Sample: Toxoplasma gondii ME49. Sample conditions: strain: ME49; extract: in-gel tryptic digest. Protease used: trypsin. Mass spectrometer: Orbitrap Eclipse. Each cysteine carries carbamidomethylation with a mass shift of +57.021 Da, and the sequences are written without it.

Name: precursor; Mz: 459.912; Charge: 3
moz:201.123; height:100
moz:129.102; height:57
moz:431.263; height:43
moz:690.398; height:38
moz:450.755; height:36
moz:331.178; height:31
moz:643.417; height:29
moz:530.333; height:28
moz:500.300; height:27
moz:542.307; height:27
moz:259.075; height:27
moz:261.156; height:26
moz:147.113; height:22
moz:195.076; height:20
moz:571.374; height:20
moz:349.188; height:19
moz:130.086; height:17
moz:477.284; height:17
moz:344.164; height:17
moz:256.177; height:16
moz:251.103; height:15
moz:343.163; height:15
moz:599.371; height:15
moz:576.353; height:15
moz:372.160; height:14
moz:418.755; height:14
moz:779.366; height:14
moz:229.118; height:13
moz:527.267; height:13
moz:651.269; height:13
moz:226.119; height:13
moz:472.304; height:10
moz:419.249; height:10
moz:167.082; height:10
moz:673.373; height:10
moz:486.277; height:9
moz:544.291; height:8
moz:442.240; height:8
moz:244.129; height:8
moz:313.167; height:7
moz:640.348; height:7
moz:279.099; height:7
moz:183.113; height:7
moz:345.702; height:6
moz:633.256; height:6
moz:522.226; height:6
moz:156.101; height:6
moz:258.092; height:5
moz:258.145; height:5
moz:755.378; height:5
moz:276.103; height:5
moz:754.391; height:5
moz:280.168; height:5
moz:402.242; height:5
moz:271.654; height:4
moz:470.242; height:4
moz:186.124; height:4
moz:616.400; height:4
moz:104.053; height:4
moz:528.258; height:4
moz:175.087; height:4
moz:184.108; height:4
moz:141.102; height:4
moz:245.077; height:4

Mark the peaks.
y1 +K = 147.113; y4 +DME = 522.226; y5 +E = 651.269; y6 +K = 779.366; b2 +RV = 256.177; b4 +PF = 500.300; b5 +V = 599.371; b8^2 +KED = 486.277; y1-H2O = 129.102; y1-NH3 = 130.086; y2-H2O = 258.145; y5-H2O = 633.256; a4 = 472.304; a5 = 571.374; imm(M) = 104.053

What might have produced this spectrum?
RVPFVKEDMEK - 99%